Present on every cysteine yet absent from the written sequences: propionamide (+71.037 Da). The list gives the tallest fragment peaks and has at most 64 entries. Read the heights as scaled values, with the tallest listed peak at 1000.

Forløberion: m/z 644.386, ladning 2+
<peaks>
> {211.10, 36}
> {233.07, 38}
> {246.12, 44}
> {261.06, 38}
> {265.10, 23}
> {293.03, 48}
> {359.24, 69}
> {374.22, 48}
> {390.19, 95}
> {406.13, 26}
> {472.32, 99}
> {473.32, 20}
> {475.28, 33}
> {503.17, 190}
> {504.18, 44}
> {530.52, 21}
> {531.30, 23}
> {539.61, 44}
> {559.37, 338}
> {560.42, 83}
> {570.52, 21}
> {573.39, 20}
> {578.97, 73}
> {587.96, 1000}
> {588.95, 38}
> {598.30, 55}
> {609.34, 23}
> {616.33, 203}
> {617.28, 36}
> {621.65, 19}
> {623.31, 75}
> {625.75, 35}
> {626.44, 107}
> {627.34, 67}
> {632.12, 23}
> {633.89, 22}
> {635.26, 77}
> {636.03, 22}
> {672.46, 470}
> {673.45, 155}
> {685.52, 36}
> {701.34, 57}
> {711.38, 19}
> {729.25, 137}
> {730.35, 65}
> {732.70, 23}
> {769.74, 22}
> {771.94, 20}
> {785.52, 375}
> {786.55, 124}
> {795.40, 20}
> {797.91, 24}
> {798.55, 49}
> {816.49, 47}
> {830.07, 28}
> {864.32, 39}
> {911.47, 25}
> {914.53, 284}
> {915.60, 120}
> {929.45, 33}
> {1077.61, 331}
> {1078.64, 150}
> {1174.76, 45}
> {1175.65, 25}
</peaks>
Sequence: LPYEILSLLAR, 0.99
Modified residues: none
Elemental formula: C61H102N14O16
Calculated monoisotopic mass: 1286.7598 Da
Explained intensity: 79%
Measured neutral mass: 1286.757 Da
Labelled peaks: [(587.96, "y10²⁺"), (672.46, "y6"), (785.52, "y7"), (559.37, "y5"), (1077.61, "y9"), (914.53, "y8"), (616.33, "b5"), (503.17, "b4"), (673.45, "y6 13C"), (1078.64, "y9 13C"), (729.25, "b6"), (786.55, "y7 13C"), (915.60, "y8 13C"), (472.32, "y4"), (560.42, "y5 13C"), (359.24, "y3"), (730.35, "b6 13C"), (598.30, "b5-H2O"), (798.55, "b7-H2O"), (374.22, "b3"), (816.49, "b7"), (1174.76, "y10"), (246.12, "y2"), (504.18, "b4 13C"), (617.28, "b5 13C"), (211.10, "b2"), (475.28, "a4"), (929.45, "b8"), (911.47, "b8-H2O"), (1175.65, "y10 13C"), (473.32, "y4 13C"), (711.38, "b6-H2O")]

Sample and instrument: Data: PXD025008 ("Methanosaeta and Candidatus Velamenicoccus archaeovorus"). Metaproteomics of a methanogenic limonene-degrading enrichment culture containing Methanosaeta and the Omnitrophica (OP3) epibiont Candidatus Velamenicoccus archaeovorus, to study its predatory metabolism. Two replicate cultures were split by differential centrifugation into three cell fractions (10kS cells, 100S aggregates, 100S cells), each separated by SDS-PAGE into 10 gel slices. The sample: run type: fraction series; organism: Methanosaeta and Candidatus Velamenicoccus archaeovorus (enrichment culture); material: cells; medium: methanogenic medium with limonene as carbon source; extract: 10 000 S pellet (10kS cells); fraction: gel slice 02. The peptides come from proteins digested with trypsin. Recorded with CID fragmentation (instrument: LTQ Orbitrap Velos). MS2 resolution: low (0.5 m/z tolerance).